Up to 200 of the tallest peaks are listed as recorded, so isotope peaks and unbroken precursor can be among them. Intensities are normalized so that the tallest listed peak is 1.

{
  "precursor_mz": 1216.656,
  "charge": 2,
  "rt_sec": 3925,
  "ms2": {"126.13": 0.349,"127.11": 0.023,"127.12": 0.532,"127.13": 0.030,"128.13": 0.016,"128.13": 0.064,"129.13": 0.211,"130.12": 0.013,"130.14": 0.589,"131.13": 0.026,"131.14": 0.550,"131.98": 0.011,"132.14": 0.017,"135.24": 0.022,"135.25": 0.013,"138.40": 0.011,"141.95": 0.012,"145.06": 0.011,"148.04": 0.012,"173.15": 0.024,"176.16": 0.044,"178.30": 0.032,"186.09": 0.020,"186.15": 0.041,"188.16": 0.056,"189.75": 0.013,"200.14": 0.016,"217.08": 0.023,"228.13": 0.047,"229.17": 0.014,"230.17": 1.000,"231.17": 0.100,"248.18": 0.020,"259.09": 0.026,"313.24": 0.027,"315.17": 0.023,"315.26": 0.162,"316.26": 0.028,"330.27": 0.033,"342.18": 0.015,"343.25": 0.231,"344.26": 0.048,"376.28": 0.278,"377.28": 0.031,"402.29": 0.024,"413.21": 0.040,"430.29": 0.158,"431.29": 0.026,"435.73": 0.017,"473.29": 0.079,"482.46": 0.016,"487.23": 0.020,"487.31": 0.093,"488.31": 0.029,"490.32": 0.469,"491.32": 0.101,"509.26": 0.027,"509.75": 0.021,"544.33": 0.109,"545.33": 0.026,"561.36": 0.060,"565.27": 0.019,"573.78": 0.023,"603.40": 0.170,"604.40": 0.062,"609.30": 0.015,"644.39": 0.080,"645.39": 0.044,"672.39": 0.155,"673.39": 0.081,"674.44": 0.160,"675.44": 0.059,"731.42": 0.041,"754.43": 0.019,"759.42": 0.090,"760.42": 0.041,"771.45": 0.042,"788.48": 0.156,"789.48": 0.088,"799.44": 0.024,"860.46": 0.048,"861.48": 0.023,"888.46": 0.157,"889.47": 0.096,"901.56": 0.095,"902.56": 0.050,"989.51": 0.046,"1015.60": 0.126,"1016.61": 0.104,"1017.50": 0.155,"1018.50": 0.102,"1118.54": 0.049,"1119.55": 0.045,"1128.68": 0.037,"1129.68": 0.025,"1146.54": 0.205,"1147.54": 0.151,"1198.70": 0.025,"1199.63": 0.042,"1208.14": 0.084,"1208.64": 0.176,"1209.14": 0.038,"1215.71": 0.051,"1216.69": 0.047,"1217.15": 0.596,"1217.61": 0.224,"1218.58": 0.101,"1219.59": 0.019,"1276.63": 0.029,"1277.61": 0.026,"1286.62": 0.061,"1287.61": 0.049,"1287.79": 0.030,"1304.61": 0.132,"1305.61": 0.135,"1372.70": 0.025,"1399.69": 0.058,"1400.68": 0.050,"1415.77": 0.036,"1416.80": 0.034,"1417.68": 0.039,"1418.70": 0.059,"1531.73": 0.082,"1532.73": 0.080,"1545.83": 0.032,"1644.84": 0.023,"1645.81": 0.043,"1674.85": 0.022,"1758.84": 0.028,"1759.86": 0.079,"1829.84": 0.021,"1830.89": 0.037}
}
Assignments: 126.13: reporter | 127.12: reporter | 127.13: reporter | 128.13: reporter | 128.13: reporter | 129.13: reporter | 130.14: reporter | 131.14: reporter | 132.14: reporter M+1 | 145.06: internal-SG | 186.09: internal-GQ | 200.14: internal-IN-CO | 217.08: internal-SE | 228.13: internal-IN | 230.17: intact tag | 231.17: intact tag M+1 | 259.09: internal-EE | 315.17: internal-SIN | 315.26: a1 | 316.26: a1 M+1 | 342.18: internal-NLN | 343.25: b1 | 344.26: b1 M+1 | 376.28: y1 | 377.28: y1 M+1 | 402.29: a2 | 413.21: internal-NLNA | 430.29: b2 | 431.29: b2 M+1 | 473.29: y2-NH3 | 487.31: b3 | 488.31: b3 M+1 | 490.32: y2 | 491.32: y2 M+1 | 544.33: b4 | 545.33: b4 M+1 | 603.40: y3 | 604.40: y3 M+1 | 644.39: a5 | 645.39: a5 M+1 | 672.39: b5 | 673.39: b5 M+1 | 674.44: y4 | 675.44: y4 M+1 | 731.42: a6 | 759.42: b6 | 760.42: b6 M+1 | 771.45: y5-NH3 | 788.48: y5 | 789.48: y5 M+1 | 860.46: a7 | 888.46: b7 | 889.47: b7 M+1 | 901.56: y6 | 902.56: y6 M+1 | 989.51: a8 | 1015.60: y7 | 1016.61: y7 M+1 | 1017.50: b8 | 1018.50: b8 M+1 | 1128.68: y8 | 1129.68: y8 M+1 | 1146.54: b9 | 1147.54: b9 M+1 | 1198.70: y9-NH3 | 1208.14: prec-NH3(2+) | 1208.64: prec-NH3(2+) M+1 | 1209.14: prec-NH3(2+) M+2 | 1276.63: a11 | 1286.62: b11-H2O | 1287.61: b11-H2O M+1 | 1304.61: b11 | 1305.61: b11 M+1 | 1399.69: b12-H2O | 1400.68: b12-NH3 | 1417.68: b12 | 1418.70: b12 M+1 | 1531.73: b13 | 1532.73: b13 M+1 | 1644.84: b14
Leading candidate: [+229.1629]-LSGGQSEEEASINLNAINK[+229.1629]
Assignment confidence: almost certain, 99%
Next best: none found
PTMs: a TMT 6/10/11-plex tag on the N-terminus and a TMT 6/10/11-plex tag on K19
Intensity explained: 80%
Bond coverage: 17 of 18
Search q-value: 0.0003
Observed mass: 2431.297 Da
Peptide ends: one end was not made by the enzyme
Stretches of unproven order: A10-S11

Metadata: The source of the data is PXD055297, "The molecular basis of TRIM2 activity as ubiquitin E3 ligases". The study covers Homo sapiens and Mus musculus. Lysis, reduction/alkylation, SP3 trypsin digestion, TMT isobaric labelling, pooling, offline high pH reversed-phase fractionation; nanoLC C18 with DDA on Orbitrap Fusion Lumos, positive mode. Sample conditions: method: TMT isobaric labelling, high pH reversed-phase fractionation, nanoLC-MS/MS DDA; fraction: fraction 11. Enzyme: trypsin. How were the ions fragmented? By HCD.